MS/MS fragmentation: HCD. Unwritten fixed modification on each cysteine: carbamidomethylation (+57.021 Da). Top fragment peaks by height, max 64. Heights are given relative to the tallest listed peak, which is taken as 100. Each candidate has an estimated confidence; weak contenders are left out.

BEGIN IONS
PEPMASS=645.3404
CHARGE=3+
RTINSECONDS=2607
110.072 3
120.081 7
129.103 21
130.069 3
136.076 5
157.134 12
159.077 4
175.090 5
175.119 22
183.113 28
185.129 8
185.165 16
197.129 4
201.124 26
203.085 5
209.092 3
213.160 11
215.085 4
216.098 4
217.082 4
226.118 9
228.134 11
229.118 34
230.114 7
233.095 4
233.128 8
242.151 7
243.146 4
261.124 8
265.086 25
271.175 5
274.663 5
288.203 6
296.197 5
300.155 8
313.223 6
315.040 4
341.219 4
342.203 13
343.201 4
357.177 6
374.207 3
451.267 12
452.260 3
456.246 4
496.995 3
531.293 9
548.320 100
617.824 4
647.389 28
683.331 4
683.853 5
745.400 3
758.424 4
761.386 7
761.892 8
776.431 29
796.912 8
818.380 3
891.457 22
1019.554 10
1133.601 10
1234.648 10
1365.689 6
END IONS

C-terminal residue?
Arginine, i.e. R.

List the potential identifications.
LDIAGVMTNKDEVPYLR
Match confidence: 0.99
Close rivals: none found

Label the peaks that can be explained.
175.119 -> y1 +R | 288.203 -> y2 +L | 451.267 -> y3 +Y | 548.320 -> y4 +P | 274.663 -> y4^2 | 647.389 -> y5 +V | 776.431 -> y6 +E | 891.457 -> y7 +D | 1019.554 -> y8 +K | 1133.601 -> y9 +N | 1234.648 -> y10 +T | 617.824 -> y10^2 | 1365.689 -> y11 +M | 761.386 -> y13^2 +GV | 796.912 -> y14^2 +A | 229.118 -> b2 +LD | 342.203 -> b3 +I | 271.175 -> y2-17 | 531.293 -> y4-17 | 758.424 -> y6-18 | 201.124 -> a2 | 157.134 -> IA-28 internal | 185.129 -> IA internal | 197.129 -> VP internal | 215.085 -> MT-18 internal | 216.098 -> TN internal | 228.134 -> AGV internal | 233.095 -> MT internal | 233.128 -> PY-28 internal | 242.151 -> IAG internal | 243.146 -> NK internal | 261.124 -> PY internal | 300.155 -> DIA internal | 341.219 -> IAGV internal | 357.177 -> DIAG internal | 374.207 -> PYL internal | 136.076 -> immonium Y | 761.892 -> y13^2 M+1

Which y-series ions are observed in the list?
y1, y2, y3, y4, y5, y6, y7, y8, y9, y10, y11, y13 and y14.

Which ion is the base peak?
Identity of m/z 548.320: y4 - the last 4 residues (PYLR), charge 1+.